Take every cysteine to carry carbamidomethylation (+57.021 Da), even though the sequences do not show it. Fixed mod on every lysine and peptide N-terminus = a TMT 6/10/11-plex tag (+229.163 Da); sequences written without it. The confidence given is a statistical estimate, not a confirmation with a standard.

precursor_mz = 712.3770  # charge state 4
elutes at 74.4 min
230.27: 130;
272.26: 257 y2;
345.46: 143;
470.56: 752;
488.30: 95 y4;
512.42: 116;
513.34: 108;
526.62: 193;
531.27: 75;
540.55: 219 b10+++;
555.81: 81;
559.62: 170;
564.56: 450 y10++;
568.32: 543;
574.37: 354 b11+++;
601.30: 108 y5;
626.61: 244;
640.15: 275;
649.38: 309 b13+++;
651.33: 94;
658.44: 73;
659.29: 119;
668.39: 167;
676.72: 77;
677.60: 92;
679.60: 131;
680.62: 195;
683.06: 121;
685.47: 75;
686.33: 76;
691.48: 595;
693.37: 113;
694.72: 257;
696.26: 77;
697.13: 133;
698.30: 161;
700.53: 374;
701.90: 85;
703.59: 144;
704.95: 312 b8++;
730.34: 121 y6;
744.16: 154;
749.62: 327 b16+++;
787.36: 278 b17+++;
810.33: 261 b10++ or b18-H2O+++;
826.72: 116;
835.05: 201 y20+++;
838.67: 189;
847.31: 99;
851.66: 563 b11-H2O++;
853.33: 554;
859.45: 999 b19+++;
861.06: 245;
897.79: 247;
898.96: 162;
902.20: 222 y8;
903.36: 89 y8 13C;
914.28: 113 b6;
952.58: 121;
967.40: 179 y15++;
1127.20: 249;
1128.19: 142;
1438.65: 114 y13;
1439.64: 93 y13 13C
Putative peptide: DPALCQHKPLTPQGDELSEPR, secure, 99%
Calculated monoisotopic mass: 2845.4798 Da
Share of listed intensity explained: 41%
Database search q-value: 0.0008
Measured neutral mass: 2845.479 Da
Residues the ladder does not order: P2-Q6, H7-K8, P9-L10, P12-Q13, G14-D15, S18-E19, P20-R21

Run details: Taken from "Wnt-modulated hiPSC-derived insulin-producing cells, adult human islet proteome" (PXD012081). Organism(s): Homo sapiens. Sample conditions: run type: fraction series; material: hiPSC-derived pancreatic endocrine cells and adult pancreatic islets (mixed in TMT pool); extract: basic pH reversed-phase peptide fraction. The peptides come from proteins digested with trypsin. Acquisition: CID on Orbitrap Fusion. Fragment masses are of low resolution, good to about 0.5 m/z.